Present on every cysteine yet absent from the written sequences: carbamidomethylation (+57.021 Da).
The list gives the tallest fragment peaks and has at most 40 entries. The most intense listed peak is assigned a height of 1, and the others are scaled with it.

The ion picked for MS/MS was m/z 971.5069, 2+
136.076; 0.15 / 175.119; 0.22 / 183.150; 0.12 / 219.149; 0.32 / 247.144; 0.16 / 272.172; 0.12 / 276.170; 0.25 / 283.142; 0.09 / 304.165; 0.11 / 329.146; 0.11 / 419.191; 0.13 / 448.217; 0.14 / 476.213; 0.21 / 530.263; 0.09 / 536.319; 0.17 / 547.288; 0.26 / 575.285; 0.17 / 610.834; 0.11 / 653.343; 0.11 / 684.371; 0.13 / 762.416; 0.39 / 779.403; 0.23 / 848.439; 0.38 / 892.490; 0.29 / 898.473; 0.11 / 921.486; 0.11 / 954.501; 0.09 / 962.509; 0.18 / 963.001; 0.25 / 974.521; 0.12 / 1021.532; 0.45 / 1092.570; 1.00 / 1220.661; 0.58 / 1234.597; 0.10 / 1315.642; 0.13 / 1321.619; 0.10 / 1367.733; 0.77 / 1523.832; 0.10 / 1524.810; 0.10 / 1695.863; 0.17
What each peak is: 175.119 = y1; 219.149 = a2; 247.144 = b2; 276.170 = y2; 304.165 = b3; 329.146 = internal VGDG; 419.191 = b4; 448.217 = a5; 476.213 = b5; 536.319 = y4; 547.288 = a6; 575.285 = b6; 610.834 = y10++; 684.371 = y11++; 762.416 = y13++; 779.403 = y6; 848.439 = y15++; 892.490 = y7; 921.486 = b9; 962.509 = precursor-H2O++; 963.001 = precursor-NH3++; 1021.532 = y8; 1092.570 = y9; 1220.661 = y10; 1367.733 = y11; 1523.832 = y13; 1695.863 = y15
ID: FVGDGVFKAELNEFLTR
Posterior probability: 0.99
Not ruled out: nothing close
Molecular formula: C90H136N22O26
Monoisotopic mass: 1940.9996 Da
Matched intensity: 84%
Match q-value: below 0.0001
Protein match: 40S ribosomal protein S3 (100114225, A0A7M7GAL4)
Taxon: Nasonia vitripennis
Neutral mass: 1940.999 Da
Order taken from the database: F1-V2, N12-E13, F14-L15

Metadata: Organism(s): Nasonia vitripennis. Cleavage enzyme: trypsin. For these measurements the instrument was Q Exactive HF.